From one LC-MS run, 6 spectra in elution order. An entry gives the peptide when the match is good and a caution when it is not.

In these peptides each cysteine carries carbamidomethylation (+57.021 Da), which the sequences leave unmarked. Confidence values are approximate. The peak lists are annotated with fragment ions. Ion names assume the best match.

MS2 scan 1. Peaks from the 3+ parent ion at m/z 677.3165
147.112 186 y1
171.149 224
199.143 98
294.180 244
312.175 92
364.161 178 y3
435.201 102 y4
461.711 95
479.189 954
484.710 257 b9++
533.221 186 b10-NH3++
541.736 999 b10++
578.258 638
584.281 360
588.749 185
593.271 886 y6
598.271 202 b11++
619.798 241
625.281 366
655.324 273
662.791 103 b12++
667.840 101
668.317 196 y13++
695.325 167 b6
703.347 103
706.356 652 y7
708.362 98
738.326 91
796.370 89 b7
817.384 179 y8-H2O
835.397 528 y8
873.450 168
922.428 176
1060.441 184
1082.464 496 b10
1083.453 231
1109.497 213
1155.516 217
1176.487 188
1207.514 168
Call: TGVHHYTGN[Deamidated]NIELGTACGK [0.75]; or TGVHHYTGNN[Deamidated]IELGTACGK [0.20]

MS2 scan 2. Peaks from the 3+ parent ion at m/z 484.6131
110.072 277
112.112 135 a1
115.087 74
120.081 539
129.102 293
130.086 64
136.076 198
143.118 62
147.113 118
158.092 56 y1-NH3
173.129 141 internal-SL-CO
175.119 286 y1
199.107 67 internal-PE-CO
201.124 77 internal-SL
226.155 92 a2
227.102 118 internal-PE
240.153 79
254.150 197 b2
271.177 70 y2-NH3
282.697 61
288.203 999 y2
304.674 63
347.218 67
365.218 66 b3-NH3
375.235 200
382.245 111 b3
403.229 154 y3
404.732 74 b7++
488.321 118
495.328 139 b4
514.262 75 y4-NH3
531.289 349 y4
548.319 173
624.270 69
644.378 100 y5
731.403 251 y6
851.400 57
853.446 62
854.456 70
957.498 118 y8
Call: [Delta:H(2)C(2)]-INKLPESLQDIR [0.85]
Mass error: +2.1 ppm
Share of listed intensity explained: 58%
Residues whose order the peaks leave open: I1-N2, P5-E6

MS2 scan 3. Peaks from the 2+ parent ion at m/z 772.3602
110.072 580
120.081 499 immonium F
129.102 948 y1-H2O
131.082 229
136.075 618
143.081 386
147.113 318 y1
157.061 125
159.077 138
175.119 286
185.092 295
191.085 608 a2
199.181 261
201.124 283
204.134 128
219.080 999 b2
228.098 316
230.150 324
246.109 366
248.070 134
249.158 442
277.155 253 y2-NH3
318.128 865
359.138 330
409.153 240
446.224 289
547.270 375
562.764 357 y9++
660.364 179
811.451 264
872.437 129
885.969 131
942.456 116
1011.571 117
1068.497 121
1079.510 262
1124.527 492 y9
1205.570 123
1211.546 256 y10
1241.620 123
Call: SMISPSQQMMQFK isolated at M+1 [0.75]

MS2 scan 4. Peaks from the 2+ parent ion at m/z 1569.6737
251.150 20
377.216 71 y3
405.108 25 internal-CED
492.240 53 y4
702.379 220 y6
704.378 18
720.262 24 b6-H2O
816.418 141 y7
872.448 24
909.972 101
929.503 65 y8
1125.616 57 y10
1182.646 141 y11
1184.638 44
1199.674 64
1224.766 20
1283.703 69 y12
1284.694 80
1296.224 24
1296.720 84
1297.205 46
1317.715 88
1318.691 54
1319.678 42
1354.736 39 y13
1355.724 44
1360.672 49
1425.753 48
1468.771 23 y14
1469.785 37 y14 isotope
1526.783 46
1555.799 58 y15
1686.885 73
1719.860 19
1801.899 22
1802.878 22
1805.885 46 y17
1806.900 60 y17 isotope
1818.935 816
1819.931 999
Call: SVCEDFCCSGESYSNATGPVLNPLDTTR isolated at M+2 [0.90]
Share of listed intensity explained: 28%
Residues whose order the peaks leave open: S1-E11, S12-Y13, P19-V20, P23-L24, T26-R28

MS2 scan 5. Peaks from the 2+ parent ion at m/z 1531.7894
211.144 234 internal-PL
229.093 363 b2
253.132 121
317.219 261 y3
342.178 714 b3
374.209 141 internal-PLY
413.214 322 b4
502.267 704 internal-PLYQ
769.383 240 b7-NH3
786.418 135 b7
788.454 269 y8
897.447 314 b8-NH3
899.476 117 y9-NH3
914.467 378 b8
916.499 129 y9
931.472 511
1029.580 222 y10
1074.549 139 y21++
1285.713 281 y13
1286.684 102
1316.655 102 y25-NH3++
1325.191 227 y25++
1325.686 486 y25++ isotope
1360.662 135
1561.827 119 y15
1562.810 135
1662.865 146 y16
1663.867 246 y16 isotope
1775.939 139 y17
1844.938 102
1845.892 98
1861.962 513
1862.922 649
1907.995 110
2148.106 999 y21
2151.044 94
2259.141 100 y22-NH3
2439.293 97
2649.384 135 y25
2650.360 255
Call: NNLAPLYQPGSMLTFEGAQIQGTEAIVAK isolated at M+1 [0.90]
Share of listed intensity explained: 72%
Residues whose order the peaks leave open: P5-Y7, P9-M12, F15-E16, G17-Q19, G22-I26, V27-K29

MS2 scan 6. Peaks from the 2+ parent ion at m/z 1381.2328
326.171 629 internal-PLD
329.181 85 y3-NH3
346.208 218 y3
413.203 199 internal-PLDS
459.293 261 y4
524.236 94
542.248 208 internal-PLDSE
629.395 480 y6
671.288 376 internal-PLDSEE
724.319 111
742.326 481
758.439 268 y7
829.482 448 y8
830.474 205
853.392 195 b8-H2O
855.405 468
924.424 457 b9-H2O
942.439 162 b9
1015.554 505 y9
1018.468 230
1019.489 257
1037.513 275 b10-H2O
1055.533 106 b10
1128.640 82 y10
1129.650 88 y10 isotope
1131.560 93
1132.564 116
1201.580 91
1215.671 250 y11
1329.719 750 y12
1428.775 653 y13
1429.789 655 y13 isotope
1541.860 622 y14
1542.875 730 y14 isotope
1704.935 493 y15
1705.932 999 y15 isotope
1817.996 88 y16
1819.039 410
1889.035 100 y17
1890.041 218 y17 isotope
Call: SLPLDSEEALYLVNSLWAEGLLQAK isolated at M+2 [0.99]
Share of listed intensity explained: 81%
Residues whose order the peaks leave open: S1-E8, G20-L21, Q23-K25

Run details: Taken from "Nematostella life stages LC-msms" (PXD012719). Species sampled: Nematostella vectensis. Proteins were proteolysed with trypsin. Precursors were fragmented using HCD; instrument: Q Exactive.